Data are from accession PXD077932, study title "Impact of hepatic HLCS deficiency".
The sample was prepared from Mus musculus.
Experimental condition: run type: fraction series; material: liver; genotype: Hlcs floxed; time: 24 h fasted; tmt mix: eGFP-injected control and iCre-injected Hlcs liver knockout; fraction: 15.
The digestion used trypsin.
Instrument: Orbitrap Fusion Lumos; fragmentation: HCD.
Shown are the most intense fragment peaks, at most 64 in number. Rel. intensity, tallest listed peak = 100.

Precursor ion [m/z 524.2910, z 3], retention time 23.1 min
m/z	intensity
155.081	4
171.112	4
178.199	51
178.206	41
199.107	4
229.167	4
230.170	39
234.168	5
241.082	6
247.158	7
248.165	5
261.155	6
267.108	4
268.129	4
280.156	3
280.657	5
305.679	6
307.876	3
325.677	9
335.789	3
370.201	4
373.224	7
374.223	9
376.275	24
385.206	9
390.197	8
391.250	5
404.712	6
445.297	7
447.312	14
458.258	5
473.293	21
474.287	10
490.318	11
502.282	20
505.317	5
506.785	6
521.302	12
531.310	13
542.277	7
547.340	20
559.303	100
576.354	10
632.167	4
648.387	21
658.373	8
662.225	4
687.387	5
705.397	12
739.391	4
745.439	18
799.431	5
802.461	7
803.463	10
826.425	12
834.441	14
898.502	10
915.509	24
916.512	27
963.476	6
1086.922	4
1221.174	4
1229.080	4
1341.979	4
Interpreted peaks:
376.275  y1
490.318  y2
547.340  y3
648.387  y4
745.439  y5
373.224  y5^2
802.461  y6
915.509  y7
458.258  y7^2
506.785  y8^2
374.223  b2
502.282  b3
559.303  b4
826.425  b7
473.293  y2-NH3
542.277  b4-NH3
474.287  a3
531.310  a4
155.081  internal GP
171.112  internal PT-CO
199.107  internal PT
268.129  internal GPP[Oxidation]
230.170  whole tag
916.512  y7 M+1
Proposed sequence: [TMT6plex]-GSQGPP[Oxidation]GPTGNK[TMT6plex]
Reliability: 90%
Monoisotopic mass: 1569.8517 Da; Precursor mass error: -0.3 ppm; Intensity explained: 55%; Cleavages seen: 10 of 11; Protein match: Collectin-12 (Colec12, Q8K4Q8); Position in protein: 455-466; Observed mass: 1569.851 Da; Order not shown by the fragments: G1-S2